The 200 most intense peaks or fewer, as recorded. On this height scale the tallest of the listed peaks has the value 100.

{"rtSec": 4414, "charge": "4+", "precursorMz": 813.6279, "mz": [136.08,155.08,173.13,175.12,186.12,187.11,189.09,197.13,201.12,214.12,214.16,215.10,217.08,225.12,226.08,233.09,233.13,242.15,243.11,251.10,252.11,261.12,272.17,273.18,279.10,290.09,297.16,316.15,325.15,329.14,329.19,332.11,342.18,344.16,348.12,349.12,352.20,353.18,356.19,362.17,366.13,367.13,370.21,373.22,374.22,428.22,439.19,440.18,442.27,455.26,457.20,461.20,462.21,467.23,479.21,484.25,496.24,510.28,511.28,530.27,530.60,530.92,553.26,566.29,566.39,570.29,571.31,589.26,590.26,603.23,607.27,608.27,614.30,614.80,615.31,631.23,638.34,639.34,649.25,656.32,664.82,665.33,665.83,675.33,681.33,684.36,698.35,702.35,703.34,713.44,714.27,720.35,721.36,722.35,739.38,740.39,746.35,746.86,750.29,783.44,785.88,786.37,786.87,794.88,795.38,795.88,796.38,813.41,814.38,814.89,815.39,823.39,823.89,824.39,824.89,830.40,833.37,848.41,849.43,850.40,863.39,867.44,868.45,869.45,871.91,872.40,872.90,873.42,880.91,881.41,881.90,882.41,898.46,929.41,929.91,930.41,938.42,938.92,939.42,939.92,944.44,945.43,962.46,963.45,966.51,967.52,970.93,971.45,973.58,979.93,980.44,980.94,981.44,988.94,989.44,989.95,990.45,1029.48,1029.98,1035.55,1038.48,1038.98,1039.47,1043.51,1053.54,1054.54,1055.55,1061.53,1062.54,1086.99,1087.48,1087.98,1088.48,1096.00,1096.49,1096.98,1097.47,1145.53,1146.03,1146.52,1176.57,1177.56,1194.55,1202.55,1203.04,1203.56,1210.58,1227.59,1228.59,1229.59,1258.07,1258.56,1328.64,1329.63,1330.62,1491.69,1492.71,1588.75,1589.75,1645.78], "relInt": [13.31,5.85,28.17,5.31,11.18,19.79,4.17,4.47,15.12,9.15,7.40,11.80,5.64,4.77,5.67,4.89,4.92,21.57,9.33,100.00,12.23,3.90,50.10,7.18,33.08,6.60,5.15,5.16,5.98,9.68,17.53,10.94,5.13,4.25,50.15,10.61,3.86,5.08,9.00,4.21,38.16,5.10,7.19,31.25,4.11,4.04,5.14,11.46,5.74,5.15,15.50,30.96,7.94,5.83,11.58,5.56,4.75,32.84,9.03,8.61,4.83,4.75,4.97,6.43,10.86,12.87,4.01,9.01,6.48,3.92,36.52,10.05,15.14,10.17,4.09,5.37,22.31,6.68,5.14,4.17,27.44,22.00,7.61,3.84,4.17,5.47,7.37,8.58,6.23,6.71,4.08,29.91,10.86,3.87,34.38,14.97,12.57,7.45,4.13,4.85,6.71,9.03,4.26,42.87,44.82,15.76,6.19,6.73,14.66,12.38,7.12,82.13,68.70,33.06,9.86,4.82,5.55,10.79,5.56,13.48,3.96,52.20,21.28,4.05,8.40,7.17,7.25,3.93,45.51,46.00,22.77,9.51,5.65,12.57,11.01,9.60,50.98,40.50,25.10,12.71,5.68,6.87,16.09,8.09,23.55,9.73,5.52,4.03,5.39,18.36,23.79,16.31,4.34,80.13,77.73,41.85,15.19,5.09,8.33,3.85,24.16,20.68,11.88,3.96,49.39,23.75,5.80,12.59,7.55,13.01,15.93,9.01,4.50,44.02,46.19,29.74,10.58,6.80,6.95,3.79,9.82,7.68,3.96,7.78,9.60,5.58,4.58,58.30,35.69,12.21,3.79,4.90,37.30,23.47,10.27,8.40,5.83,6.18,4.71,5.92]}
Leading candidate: DYSLQIQNVDVTDDGPYTC(pam)SVQTQHTPR
Confidence: good
Also possible: none
Formula: C137H211N39O51S
Calculated mass: 3250.4837 Da
Precursor mass error: -0.4 ppm
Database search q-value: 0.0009
Peak identities: 175.12: y1, 272.17: y2, 373.22: y3, 510.28: y4, 638.34: y5, 739.38: y6, 867.44: y7, 966.51: y8, 1053.54: y9, 1227.59: y10, 614.30: y10²⁺, 1328.64: y11, 664.82: y11²⁺, 746.35: y12²⁺, 1588.75: y13, 794.88: y13²⁺, 1645.78: y14, 823.39: y14²⁺, 880.91: y15²⁺, 938.42: y16²⁺, 988.94: y17²⁺, 1038.48: y18²⁺, 1096.00: y19²⁺, 1145.53: y20²⁺, 1202.55: y21²⁺, 279.10: b2, 366.13: b3, 479.21: b4, 607.27: b5, 720.35: b6, 848.41: b7, 962.46: b8, 1061.53: b9, 1491.69: b13, 356.19: y3-NH3, 722.35: y6-NH3, 849.43: y7-H2O, 1035.55: y9-H2O, 1210.58: y10-NH3, 785.88: y13-H2O²⁺, 786.37: y13-NH3²⁺, 871.91: y15-H2O²⁺, 929.41: y16-H2O²⁺, 979.93: y17-H2O²⁺, 1029.48: y18-H2O²⁺, 1029.98: y18-NH3²⁺, 1086.99: y19-H2O²⁺, 1258.07: y22-NH3²⁺, 348.12: b3-H2O, 461.20: b4-H2O, 589.26: b5-H2O, 702.35: b6-H2O, 830.40: b7-H2O, 945.43: b8-NH3, 1043.51: b9-H2O, 251.10: a2, 155.08: internal-GP, 173.13: internal-SL-CO, 186.12: internal-NV-CO, 187.11: internal-SV, 189.09: internal-TD-CO, 201.12: internal-SL, 214.12: internal-NV, 214.16: internal-LQ-CO, 215.10: internal-VD, 217.08: internal-TD, 242.15: internal-LQ, 243.11: internal-QN, 316.15: internal-DVT, 332.11: internal-TDD, 342.18: internal-QNV, 344.16: internal-PYT-H2O, 362.17: internal-PYT, 370.21: internal-QIQ, 428.22: internal-NVDV, 442.27: internal-SLQI, 455.26: internal-IQNV, 457.20: internal-QNVD, 484.25: internal-QIQN, 136.08: imm(Y), 252.11: a2 isotope, 273.18: y2 isotope, 349.12: b3-H2O isotope, 367.13: b3 isotope, 374.22: y3 isotope, 462.21: b4-H2O isotope, 511.28: y4 isotope, 608.27: b5 isotope, 614.80: y10²⁺ isotope, 639.34: y5 isotope, 665.33: y11²⁺ isotope, 665.83: y11²⁺ 2nd isotope, 721.36: b6 isotope, 740.39: y6 isotope, 746.86: y12²⁺ isotope, 786.87: y13-NH3²⁺ isotope, 795.38: y13²⁺ isotope, 795.88: y13²⁺ 2nd isotope, 796.38: y13²⁺ 3rd isotope, 823.89: y14²⁺ isotope, 824.39: y14²⁺ 2nd isotope, 824.89: y14²⁺ 3rd isotope, 868.45: y7 isotope, 869.45: y7 2nd isotope, 872.40: y15-H2O²⁺ isotope, 872.90: y15-H2O²⁺ 2nd isotope, 881.41: y15²⁺ isotope, 881.90: y15²⁺ 2nd isotope, 882.41: y15²⁺ 3rd isotope, 929.91: y16-H2O²⁺ isotope, 930.41: y16-H2O²⁺ 2nd isotope, 938.92: y16²⁺ isotope, 939.42: y16²⁺ 2nd isotope, 939.92: y16²⁺ 3rd isotope, 967.52: y8 isotope, 980.44: y17-H2O²⁺ isotope, 980.94: y17-H2O²⁺ 2nd isotope, 981.44: y17-H2O²⁺ 3rd isotope, 989.44: y17²⁺ isotope, 989.95: y17²⁺ 2nd isotope, 990.45: y17²⁺ 3rd isotope, 1038.98: y18²⁺ isotope, 1039.47: y18²⁺ 2nd isotope, 1054.54: y9 isotope, 1055.55: y9 2nd isotope, 1062.54: b9 isotope, 1087.48: y19-H2O²⁺ isotope, 1087.98: y19-H2O²⁺ 2nd isotope, 1088.48: y19-H2O²⁺ 3rd isotope, 1096.49: y19²⁺ isotope, 1096.98: y19²⁺ 2nd isotope, 1146.03: y20²⁺ isotope, 1203.04: y21²⁺ isotope, 1228.59: y10 isotope, 1229.59: y10 2nd isotope, 1258.56: y22-NH3²⁺ isotope, 1329.63: y11 isotope, 1589.75: y13 isotope

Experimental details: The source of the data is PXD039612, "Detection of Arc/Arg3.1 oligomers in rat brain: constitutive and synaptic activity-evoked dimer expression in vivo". Sample from Rattus norvegicus. Protease used: trypsin. Recorded with HCD fragmentation (instrument: Orbitrap Exploris 480).